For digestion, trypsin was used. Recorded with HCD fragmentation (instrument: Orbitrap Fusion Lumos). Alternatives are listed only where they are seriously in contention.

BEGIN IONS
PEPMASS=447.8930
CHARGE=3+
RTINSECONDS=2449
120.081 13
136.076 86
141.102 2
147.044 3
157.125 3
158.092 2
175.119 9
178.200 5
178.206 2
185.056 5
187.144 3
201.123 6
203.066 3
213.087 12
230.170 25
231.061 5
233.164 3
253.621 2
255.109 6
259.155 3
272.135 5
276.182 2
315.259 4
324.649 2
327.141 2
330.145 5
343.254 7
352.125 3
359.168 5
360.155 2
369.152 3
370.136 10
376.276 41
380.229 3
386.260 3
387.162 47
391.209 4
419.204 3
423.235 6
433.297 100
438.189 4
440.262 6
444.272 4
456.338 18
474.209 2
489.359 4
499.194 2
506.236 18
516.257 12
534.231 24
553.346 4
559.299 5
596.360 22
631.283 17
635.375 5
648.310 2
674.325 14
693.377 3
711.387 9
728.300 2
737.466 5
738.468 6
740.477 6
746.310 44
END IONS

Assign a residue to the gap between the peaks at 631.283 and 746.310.
The gap equals 115.027 and corresponds to aspartate (D), which has a residue mass of 115.027.

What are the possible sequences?
DDRFPDYGK(tmt), 0.99

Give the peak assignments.
120.081: immonium F, 136.076: immonium Y, 203.066: a2, 213.087: PD internal, 230.170: tag ion, 231.061: b2, 272.135: DR internal, 359.168: a3, 360.155: FPD internal, 369.152: b3-H2O, 370.136: b3-NH3, 376.276: y1, 387.162: b3, 419.204: DRF internal, 433.297: y2, 506.236: a4, 516.257: DRFP internal, 534.231: b4, 596.360: y3, 631.283: b5, 693.377: y4-H2O, 711.387: y4, 728.300: b6-H2O, 746.310: b6

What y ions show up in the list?
y1, y2, y3 and y4.